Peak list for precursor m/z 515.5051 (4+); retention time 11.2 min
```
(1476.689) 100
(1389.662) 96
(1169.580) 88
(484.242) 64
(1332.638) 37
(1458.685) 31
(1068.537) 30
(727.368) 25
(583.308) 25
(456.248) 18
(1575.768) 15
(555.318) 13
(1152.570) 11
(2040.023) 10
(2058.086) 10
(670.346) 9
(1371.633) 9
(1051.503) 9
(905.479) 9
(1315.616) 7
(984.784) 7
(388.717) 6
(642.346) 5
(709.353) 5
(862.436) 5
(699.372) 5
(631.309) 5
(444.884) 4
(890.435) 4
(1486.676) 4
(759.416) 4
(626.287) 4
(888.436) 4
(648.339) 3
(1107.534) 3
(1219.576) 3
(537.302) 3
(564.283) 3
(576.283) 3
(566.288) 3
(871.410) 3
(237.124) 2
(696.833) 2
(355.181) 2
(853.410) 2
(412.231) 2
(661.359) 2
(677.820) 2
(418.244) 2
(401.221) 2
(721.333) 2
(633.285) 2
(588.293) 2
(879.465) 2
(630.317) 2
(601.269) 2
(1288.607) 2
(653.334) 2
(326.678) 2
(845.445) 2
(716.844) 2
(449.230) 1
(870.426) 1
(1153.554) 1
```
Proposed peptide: RTPEVSGYTYEKTERSR
ID confidence: confident
Calculated monoisotopic mass: 2058.0130 Da
Intensity explained: 89%
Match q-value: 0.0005
Explained peaks:
* 418.24 = y3
* 648.34 = y5
* 388.72 = y6++
* 905.48 = y7
* 1068.54 = y8
* 1169.58 = y9
* 1332.64 = y10
* 444.88 = y10+++
* 1389.66 = y11
* 1476.69 = y12
* 1575.77 = y13
* 484.24 = b4
* 583.31 = b5
* 670.35 = b6
* 727.37 = b7
* 890.44 = b8
* 401.22 = y3-NH3
* 630.32 = y5-H2O
* 631.31 = y5-NH3
* 759.42 = y6-NH3
* 888.44 = y7-NH3
* 1051.50 = y8-NH3
* 1152.57 = y9-NH3
* 576.28 = y9-H2O++
* 1315.62 = y10-NH3
* 1371.63 = y11-H2O
* 1458.69 = y12-H2O
* 566.29 = b5-NH3
* 653.33 = b6-NH3
* 326.68 = b6-H2O++
* 709.35 = b7-H2O
* 355.18 = b7-H2O++
* 633.29 = b11-H2O++
* 456.25 = a4
* 555.32 = a5
* 642.35 = a6
* 699.37 = a7
* 862.44 = a8
* 1153.55 = y9-NH3 iso1

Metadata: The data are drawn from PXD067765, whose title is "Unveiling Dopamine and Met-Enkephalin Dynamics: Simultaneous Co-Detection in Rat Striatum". The sample comes from Rattus norvegicus. Fast-scan cyclic voltammetry at carbon microelectrodes was used to co-detect dopamine and met-enkephalin release in rat striatal slices under electrical stimulation of varying parameters. Peptides released from slices were captured on C18 microbeads and analysed by mass spectrometry to validate the enkephalin signals. Released neuropeptides captured on C18 microbeads placed on striatal slices, eluted and analysed by nanoLC-nanoESI-TIMS-MS/MS on a Bruker timsTOF Pro 2. Sample details: material: striatal slice releasate; extract: C18 microbead capture. Keep in mind that nobody digested this sample with a protease before measuring it. MS used: timsTOF Pro 2.